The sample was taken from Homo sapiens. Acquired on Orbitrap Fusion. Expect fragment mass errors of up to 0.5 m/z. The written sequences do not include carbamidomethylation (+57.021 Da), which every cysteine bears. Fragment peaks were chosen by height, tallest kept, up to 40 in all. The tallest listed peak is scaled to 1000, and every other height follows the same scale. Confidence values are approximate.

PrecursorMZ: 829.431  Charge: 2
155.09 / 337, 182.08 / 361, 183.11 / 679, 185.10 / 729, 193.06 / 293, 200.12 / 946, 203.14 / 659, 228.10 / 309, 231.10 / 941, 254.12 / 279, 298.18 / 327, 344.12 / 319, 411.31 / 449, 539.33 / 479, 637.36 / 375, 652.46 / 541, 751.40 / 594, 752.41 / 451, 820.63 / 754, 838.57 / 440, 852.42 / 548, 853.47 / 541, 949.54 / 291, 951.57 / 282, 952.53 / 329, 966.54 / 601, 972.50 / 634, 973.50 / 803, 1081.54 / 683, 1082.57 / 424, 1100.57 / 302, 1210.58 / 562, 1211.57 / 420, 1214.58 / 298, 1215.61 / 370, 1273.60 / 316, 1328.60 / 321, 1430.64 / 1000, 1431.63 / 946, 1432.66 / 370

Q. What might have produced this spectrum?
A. QVGYEDQWLQLLR[Label:13C(6)15N(4)]
Match confidence: almost certain

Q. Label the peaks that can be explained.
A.
m/z 185.10: y1
m/z 298.18: y2
m/z 411.31: y3
m/z 539.33: y4
m/z 652.46: y5
m/z 838.57: y6
m/z 966.54: y7
m/z 1081.54: y8
m/z 1210.58: y9
m/z 1430.64: y11
m/z 228.10: b2
m/z 949.54: y7-NH3
m/z 200.12: a2
m/z 820.63: precursor-H2O^2
m/z 1082.57: y8 13C
m/z 1211.57: y9 13C
m/z 1431.63: y11 13C

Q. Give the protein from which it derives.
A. Multifunctional procollagen lysine hydroxylase and glycosyltransferase LH3 (PLOD3, O60568), residues 616 to 628.

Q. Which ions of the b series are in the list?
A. b2.